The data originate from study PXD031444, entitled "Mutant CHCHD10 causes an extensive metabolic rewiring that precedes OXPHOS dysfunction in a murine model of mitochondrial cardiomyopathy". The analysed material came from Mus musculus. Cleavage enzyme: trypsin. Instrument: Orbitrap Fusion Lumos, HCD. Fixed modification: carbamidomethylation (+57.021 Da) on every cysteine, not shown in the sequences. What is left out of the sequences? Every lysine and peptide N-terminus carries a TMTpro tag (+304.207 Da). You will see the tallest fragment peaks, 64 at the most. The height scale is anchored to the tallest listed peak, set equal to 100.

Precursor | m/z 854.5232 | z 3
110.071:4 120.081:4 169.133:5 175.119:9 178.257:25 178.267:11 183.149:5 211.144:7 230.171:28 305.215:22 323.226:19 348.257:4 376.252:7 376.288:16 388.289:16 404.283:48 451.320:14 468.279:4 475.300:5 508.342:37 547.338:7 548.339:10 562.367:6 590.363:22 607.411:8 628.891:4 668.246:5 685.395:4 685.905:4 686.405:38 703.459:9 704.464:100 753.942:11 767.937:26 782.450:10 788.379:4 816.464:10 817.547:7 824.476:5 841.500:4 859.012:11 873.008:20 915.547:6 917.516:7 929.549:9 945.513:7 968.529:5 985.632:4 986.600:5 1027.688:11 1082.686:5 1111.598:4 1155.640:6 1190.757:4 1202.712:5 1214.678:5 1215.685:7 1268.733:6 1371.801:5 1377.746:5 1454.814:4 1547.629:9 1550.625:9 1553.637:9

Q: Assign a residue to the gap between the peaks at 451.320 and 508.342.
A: Taking the difference yields 57.022, in agreement with glycine (G), residue mass 57.021.

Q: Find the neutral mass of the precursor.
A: It is 2560.548 Da, since (m/z − 1.00728) × 3 gives that value.

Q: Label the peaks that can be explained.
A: 704.464 y4, 404.283 b1, 686.405 b6^2, 508.342 y2, 767.937 b7^2, 305.215 whole tag, 590.363 b2, 873.008 b9^2, 376.288 a1, 451.320 y1, 1027.688 y7, 548.339 int(KD), 816.464 b8^2, 782.450 int(PHKD), 929.549 b10^2, 607.411 y3, 945.513 int(PHKDY), 211.144 int(PL), 817.547 y5, 562.367 a2, 986.600 y12^2, 183.149 int(PL-CO), 1371.801 b6, 824.476 b4, 110.071 Imm-H, 1190.757 y8, 685.395 int(HKD), 628.891 b5^2

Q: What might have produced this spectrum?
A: VWPHKDYPLIPVGK - 0.99

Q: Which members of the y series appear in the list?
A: y1, y2, y3, y4, y5, y7, y8 and y12.

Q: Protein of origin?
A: Catalase (Cat, P24270), residues 302 to 315.